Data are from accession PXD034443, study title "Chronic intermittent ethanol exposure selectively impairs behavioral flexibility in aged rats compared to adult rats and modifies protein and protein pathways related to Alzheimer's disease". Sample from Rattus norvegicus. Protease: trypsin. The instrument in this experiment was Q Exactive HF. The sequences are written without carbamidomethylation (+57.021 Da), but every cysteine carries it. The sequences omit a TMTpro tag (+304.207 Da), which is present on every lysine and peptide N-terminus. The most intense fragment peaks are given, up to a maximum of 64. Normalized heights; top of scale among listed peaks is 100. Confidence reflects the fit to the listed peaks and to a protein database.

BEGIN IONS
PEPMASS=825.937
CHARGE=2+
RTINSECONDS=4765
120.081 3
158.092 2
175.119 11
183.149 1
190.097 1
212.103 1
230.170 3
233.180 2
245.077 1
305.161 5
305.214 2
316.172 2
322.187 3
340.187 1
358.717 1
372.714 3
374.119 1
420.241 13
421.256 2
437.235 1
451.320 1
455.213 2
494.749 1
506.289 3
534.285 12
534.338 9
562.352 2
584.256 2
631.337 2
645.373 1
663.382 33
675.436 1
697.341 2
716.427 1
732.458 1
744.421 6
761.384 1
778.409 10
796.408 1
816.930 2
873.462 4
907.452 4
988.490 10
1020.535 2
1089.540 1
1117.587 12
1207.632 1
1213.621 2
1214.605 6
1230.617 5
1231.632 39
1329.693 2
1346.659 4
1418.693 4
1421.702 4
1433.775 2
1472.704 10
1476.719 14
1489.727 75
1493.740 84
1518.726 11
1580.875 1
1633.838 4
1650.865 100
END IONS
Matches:
#1 DNPIEDELVFR | secure, 99%
Modified residues: only the fixed ones; Intensity explained: 56%; Source protein: RING-type E3 ubiquitin transferase (Trim3, G3V8D6); Protein positions: 471-481; Protein's organism: Rattus norvegicus; Observed mass: 1649.859 Da; Order not fixed by the main ion series: none
Labelled peaks: 120.081 (immonium F), 158.092 (y1-17), 175.119 (y1), 305.161 (y2-17), 305.214 (whole tag), 322.187 (y2), 340.187 (int. PIE), 374.119 (int. EDE), 420.241 (b1), 421.256 (y3), 455.213 (int. PIED), 506.289 (a2), 534.285 (b2), 534.338 (y4), 584.256 (int. PIEDE), 631.337 (b3), 645.373 (y5-18), 663.382 (y5), 697.341 (int. PIEDEL), 716.427 (a4), 744.421 (b4), 761.384 (y6-17), 778.409 (y6), 816.930 (prec-18^2), 873.462 (b5), 907.452 (y7), 988.490 (b6), 1020.535 (y8), 1117.587 (y9), 1213.621 (y10-18), 1214.605 (y10-17), 1230.617 (b8), 1231.632 (y10), 1329.693 (b9), 1650.865 (prec)